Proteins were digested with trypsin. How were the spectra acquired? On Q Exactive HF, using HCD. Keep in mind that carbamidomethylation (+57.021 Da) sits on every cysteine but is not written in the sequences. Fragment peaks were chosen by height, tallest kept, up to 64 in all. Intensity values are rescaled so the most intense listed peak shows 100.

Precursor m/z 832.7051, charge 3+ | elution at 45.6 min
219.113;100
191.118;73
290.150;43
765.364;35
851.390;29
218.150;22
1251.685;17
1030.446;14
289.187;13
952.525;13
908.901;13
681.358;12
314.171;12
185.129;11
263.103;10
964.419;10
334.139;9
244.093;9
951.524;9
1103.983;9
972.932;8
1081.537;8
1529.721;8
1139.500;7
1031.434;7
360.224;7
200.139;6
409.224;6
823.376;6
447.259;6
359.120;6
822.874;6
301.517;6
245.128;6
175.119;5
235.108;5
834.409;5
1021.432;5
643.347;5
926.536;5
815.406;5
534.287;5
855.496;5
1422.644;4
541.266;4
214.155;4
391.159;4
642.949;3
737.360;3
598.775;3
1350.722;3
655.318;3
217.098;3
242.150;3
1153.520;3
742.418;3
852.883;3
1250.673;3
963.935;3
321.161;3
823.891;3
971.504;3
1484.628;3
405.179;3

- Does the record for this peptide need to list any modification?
  Yes. To report: deamidation on N9.

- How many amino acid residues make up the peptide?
  23 residues long.

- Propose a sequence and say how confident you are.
  FAAFDQDGN(+0.98)GYIDREDFSSAAAK
Match confidence: 99%

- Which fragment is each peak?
  191.12 is a2, 200.14 is y2-H2O, 217.10 is internal-FS-H2O, 218.15 is y2, 219.11 is b2, 235.11 is internal-FS, 244.09 is internal-DQ, 263.10 is internal-FD, 289.19 is y3, 290.15 is b3, 334.14 is internal-AFD, 359.12 is internal-DQD, 360.22 is y4, 391.16 is internal-FDQ, 405.18 is internal-AAFD, 447.26 is y5, 534.29 is y6, 541.27 is y10++, 598.78 is y11++, 655.32 is y12++, 681.36 is y7, 765.36 is y14++, 822.87 is y15++, 823.38 is y15++ M+1, 851.39 is y16++, 908.90 is y17++, 963.94 is y18-H2O++, 964.42 is y18-NH3++, 972.93 is y18++, 1021.43 is y19-H2O++, 1030.45 is y19++, 1081.54 is y10, 1103.98 is y20++, 1139.50 is y21++, 1529.72 is y14

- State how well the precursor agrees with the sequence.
  Calculation gives m/z 832.7032, hence an error of +2.3 ppm.

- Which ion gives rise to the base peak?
  The ion b2 gives the peak at m/z 219.113; it corresponds to the first 2 residues (FA), charge 1+.

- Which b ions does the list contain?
  b2 and b3.